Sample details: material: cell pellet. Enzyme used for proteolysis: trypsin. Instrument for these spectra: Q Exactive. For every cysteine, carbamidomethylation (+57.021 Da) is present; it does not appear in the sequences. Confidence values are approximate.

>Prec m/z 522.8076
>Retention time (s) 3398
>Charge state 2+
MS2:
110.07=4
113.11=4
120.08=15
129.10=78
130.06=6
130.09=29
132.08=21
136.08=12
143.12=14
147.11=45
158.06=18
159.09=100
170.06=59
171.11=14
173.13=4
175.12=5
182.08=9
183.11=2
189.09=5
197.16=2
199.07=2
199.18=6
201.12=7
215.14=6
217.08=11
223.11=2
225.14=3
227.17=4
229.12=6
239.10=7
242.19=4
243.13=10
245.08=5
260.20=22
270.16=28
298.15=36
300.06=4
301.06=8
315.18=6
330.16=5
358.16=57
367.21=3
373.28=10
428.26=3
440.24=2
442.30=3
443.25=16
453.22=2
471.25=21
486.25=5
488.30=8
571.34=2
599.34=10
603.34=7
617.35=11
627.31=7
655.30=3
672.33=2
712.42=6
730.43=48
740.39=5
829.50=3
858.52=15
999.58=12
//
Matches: {"WKIEDIIK": 0.99}
Precursor error: -0.8 ppm; Matched intensity: 58%; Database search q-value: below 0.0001; Measured neutral mass: 1043.601 Da; Residues the ladder does not order: none
Peak assignments: 147.11 (y(1)) | 260.20 (y(2)) | 373.28 (y(3)) | 488.30 (y(4)) | 617.35 (y(5)) | 730.43 (y(6)) | 858.52 (y(7)) | 315.18 (b(2)) | 428.26 (b(3)) | 672.33 (b(5)) | 129.10 (y(1)-H2O) | 130.09 (y(1)-NH3) | 242.19 (y(2)-H2O) | 599.34 (y(5)-H2O) | 712.42 (y(6)-H2O) | 298.15 (b(2)-NH3) | 655.30 (b(5)-NH3) | 358.16 (int(IED)) | 471.25 (int(IEDI)) | 486.25 (int(KIED)) | 159.09 (immonium W)